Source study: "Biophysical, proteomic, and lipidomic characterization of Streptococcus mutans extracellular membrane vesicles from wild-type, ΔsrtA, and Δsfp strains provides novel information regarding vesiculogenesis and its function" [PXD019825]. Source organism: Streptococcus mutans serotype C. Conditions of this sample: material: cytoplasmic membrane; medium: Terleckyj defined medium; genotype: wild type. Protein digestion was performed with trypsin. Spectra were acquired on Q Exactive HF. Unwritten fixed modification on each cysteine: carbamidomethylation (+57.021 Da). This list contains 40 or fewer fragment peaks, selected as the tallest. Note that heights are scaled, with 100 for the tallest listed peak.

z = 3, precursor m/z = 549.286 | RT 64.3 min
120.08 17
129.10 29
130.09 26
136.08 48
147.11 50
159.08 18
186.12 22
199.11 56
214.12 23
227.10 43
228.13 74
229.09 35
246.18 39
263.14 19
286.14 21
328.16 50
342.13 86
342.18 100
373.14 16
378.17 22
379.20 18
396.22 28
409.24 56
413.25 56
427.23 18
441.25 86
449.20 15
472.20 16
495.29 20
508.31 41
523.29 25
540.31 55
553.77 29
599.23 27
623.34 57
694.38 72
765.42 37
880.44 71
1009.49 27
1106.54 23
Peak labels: 342.18 (b3), 342.13 (PED internal), 441.25 (b4), 228.13 (b2), 694.38 (y6), 880.44 (y8), 623.34 (y5), 199.11 (PE-CO internal), 409.24 (y3), 413.25 (a4), 540.31 (b5), 328.16 (NNV internal), 147.11 (y1), 136.08 (immonium Y), 227.10 (PE internal), 508.31 (y4), 246.18 (y2), 765.42 (y7), 229.09 (NN internal), 129.10 (y1-H2O), 553.77 (y10(2+)), 1009.49 (y9), 599.23 (PEDAAD internal), 130.09 (y1-NH3), 523.29 (b5-NH3), 1106.54 (y10), 214.12 (NV internal), 186.12 (NV-CO internal), 378.17 (DVY internal), 286.14 (ADV internal), 263.14 (VY internal), 427.23 (NNVV internal), 373.14 (DAAD internal), 449.20 (ADVY internal)
Match: LNNVVPEDAADVYVK - very strong
Modified residues: none; Intensity explained: 93%; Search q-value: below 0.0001; Organism: Streptococcus mutans; Observed mass: 1644.836 Da